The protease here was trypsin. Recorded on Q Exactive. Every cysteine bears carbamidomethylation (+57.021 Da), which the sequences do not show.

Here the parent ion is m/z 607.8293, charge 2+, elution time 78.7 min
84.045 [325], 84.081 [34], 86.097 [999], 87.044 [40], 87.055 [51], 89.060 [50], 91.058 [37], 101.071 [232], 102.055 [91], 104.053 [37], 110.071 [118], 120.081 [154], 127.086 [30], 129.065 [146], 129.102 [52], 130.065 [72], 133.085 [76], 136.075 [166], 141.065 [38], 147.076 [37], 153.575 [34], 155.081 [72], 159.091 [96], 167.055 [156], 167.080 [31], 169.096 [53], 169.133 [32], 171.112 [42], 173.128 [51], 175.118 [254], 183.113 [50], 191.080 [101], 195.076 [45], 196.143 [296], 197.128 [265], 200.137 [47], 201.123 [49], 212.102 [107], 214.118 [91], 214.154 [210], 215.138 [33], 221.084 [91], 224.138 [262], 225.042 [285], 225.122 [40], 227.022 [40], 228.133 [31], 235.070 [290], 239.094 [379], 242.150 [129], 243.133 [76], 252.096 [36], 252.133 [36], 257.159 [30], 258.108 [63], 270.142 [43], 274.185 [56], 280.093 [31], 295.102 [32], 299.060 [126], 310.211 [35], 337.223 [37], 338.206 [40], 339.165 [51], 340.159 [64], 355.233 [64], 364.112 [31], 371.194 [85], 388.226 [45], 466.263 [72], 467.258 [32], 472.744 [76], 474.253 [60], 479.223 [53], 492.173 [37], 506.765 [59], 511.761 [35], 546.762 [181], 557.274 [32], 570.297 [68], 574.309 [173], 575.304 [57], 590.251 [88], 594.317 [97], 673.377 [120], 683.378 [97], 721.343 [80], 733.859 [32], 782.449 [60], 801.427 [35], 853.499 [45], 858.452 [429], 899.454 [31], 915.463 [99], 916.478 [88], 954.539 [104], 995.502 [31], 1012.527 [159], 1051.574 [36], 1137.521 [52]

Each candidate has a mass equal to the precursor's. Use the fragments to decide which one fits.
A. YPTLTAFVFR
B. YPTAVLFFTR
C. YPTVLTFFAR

B, YPTAVLFFTR. Matching b and y ions: 4 for A, 7 for B and 4 for C.

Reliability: 0.99
Explained peaks: immonium L/I = 86.097; y(1) = 175.118; immonium Y = 136.075; immonium F = 120.081; y(8) = 954.539; y(5) = 683.378; y(4) = 570.297; y(6) = 782.449; y(7) = 853.499; y(9) = 1051.574